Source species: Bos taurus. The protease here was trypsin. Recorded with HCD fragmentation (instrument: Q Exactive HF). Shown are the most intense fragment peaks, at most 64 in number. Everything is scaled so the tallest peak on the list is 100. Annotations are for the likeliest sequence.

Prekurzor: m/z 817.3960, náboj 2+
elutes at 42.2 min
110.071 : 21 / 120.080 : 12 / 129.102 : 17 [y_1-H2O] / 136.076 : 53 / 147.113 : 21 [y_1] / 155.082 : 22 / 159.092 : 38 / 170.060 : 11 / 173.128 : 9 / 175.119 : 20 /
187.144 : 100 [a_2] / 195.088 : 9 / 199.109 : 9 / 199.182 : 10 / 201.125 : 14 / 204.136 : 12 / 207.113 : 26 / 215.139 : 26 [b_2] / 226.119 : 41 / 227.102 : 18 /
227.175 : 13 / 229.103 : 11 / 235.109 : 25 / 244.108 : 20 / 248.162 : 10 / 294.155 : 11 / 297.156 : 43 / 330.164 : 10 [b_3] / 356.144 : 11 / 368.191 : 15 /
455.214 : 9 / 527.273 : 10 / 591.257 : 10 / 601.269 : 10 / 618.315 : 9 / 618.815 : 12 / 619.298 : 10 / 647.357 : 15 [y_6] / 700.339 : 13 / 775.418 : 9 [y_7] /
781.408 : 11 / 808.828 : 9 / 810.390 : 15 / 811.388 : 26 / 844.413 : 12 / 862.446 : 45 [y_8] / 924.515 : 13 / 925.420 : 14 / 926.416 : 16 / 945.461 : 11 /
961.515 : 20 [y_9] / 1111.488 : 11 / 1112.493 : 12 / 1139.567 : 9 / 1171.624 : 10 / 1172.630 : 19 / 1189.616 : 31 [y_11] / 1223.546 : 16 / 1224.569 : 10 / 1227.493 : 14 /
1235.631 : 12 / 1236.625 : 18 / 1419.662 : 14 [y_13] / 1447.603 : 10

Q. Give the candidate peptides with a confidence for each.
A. TIDDPMVSQGLQCVK (0.99)

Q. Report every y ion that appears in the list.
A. y1, y6, y7, y8, y9, y11 and y13.

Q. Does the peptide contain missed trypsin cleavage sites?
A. Missed cleavages: none.

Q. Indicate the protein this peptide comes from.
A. Alpha-2-macroglobulin like 1 (A2ML1, F1MB32), residues 1115 to 1129.